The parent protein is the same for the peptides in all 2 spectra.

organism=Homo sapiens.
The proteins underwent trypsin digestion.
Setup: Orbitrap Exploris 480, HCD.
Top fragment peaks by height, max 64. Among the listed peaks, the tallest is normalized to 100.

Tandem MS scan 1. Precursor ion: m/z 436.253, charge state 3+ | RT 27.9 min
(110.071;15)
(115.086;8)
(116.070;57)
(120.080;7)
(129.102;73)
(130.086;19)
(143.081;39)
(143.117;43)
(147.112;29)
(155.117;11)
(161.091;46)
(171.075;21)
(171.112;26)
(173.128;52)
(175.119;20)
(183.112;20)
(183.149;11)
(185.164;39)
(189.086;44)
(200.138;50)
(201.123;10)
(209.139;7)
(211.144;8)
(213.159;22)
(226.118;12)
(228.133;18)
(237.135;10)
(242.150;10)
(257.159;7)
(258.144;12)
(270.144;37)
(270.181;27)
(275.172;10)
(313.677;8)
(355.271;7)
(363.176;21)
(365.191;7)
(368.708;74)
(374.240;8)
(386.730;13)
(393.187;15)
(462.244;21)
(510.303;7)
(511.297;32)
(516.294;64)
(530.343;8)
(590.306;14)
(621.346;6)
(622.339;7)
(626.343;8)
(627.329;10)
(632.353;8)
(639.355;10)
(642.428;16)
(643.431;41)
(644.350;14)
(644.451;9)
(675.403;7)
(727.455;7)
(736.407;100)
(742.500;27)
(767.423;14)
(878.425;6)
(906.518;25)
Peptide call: STVLGLPQHVQK (0.99)
What each peak is: 110.071 immonium H, 129.102 y1-H2O+, 130.086 y1-NH3+, 147.112 y1+, 161.091 a2+, 171.075 b2-H2O+, 189.086 b2+, 257.159 y2-H2O+, 258.144 y2-NH3+, 270.144 b3-H2O+, 270.181 int. VLG, 275.172 y2+, 363.176 int. PQH, 365.191 int. QHV, 368.708 y6++, 374.240 y3+, 462.244 int. PQHV, 510.303 y9++, 511.297 y4+, 590.306 int. PQHVQ, 639.355 y5+, 736.407 y6+, 906.518 y8+

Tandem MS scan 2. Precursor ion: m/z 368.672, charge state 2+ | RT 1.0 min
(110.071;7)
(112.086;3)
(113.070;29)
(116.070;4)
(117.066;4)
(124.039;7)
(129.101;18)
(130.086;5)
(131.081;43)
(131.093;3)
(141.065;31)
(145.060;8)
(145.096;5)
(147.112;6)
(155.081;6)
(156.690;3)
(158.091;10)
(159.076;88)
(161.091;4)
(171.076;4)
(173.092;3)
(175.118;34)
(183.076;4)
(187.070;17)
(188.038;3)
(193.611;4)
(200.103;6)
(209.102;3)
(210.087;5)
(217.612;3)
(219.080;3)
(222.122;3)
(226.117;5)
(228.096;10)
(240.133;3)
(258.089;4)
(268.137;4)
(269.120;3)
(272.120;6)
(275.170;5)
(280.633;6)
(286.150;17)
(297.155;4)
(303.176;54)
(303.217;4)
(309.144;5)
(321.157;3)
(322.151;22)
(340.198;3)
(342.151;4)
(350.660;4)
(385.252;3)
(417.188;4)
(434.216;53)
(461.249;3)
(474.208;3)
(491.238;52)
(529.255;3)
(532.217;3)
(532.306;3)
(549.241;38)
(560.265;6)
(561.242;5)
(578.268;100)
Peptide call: GTSGMGAR (0.98)
What each peak is: 112.086 immonium R-NH3, 117.066 int. SG-CO, 131.081 a2+, 141.065 b2-H2O+, 145.060 int. SG, 158.091 y1-NH3+, 159.076 b2+, 175.118 y1+, 217.612 y4++, 228.096 b3-H2O+, 280.633 y6-H2O++, 286.150 y3-NH3+, 303.176 y3+, 417.188 y4-NH3+, 434.216 y4+, 474.208 y5-NH3+, 491.238 y5+, 561.242 y6-NH3+, 578.268 y6+

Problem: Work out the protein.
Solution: NHS-like protein 3 (NHSL3, Q9P206).

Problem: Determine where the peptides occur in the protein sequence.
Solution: STVLGLPQHVQK (161-172), GTSGMGAR (206-213).

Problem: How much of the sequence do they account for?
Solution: Residues covered: 20; residues in the protein: 1035; coverage: 2%.